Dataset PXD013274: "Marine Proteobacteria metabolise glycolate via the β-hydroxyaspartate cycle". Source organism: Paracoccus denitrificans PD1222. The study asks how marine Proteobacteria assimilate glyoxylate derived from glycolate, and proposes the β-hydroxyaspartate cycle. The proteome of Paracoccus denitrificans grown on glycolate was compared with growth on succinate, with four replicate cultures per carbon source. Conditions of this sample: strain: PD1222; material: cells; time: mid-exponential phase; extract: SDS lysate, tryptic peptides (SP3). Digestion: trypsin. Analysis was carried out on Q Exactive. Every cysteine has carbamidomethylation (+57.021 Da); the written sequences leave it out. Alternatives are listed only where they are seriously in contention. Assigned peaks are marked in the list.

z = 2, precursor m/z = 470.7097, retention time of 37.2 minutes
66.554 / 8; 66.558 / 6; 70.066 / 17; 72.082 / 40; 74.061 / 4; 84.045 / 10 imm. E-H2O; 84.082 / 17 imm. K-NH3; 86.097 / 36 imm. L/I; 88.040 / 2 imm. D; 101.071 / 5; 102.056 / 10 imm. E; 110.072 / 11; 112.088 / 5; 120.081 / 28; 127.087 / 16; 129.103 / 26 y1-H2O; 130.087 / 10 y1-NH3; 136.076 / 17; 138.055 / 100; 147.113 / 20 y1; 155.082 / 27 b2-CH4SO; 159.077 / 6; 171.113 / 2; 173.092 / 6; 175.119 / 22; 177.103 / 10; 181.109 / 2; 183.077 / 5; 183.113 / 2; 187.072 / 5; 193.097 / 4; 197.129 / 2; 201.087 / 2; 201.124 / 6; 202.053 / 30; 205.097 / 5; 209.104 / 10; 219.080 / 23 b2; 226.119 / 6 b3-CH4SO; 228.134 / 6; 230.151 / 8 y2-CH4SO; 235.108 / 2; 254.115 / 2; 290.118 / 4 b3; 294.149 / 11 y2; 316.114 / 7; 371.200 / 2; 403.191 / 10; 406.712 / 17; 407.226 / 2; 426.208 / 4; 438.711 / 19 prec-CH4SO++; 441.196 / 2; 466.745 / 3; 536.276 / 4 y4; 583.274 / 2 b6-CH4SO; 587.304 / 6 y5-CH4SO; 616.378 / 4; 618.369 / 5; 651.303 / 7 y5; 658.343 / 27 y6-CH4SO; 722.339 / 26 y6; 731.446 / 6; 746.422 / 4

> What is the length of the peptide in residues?
8 residues.

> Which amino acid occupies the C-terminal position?
The residue is lysine (K).

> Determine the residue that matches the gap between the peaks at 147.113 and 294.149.
Difference 147.036, in line with methionine (M) with oxidation (residue mass 147.035).

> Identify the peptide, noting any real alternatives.
AM[Oxidation]ADELM[Oxidation]K
Certainty: 99%
Close rivals: none

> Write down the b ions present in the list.
b2 and b3.

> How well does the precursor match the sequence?
Taking 470.7094 as the calculated m/z, the error equals +0.7 ppm.

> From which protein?
Serine hydroxymethyltransferase (glyA, A1B0I7), residues 299 to 306.